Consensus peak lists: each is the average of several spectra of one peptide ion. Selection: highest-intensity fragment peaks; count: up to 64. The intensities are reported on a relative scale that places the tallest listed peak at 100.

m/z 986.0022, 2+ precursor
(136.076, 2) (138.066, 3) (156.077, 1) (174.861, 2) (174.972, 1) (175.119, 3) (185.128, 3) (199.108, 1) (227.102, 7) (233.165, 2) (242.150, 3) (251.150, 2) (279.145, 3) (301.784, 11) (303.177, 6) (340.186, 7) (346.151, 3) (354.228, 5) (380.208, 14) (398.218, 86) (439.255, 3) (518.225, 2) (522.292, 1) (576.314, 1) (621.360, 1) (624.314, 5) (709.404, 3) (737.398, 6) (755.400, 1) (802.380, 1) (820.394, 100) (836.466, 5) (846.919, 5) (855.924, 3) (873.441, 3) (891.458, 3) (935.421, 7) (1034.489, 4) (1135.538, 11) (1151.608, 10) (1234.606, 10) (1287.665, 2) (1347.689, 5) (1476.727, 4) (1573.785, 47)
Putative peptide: FLHPEIVTVDPGYAEAGR
Chance of being right: 99%
Lower-ranked matches: n/a
Modified residues: none; Calculated monoisotopic mass: 1969.9898 Da; From protein: HTH-type transcriptional regulator TreR (treR, P36673); Location: 272-289; Species: Escherichia coli; Stretches of unproven order: F1-L2, P11-E15, A16-G17
Fragment ions:
136.076: Imm-Y
175.119: y1
199.108: int PE-CO
227.102: int PE
233.165: a2
251.150: int LH
303.177: y3
340.186: int PEI
380.208: b3-H2O
398.218: b3
439.255: int PEIV
518.225: int PGYAE
624.314: b5
709.404: a6
737.398: b6
802.380: y8-H2O
820.394: y8
836.466: b7
846.919: y16-H2O 2+
855.924: y16 2+
935.421: y9
1034.489: y10
1135.538: y11
1151.608: b10
1234.606: y12
1287.665: b12-H2O
1347.689: y13
1476.727: y14
1573.785: y15

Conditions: The sample derives from Escherichia coli. Dissociation method: HCD.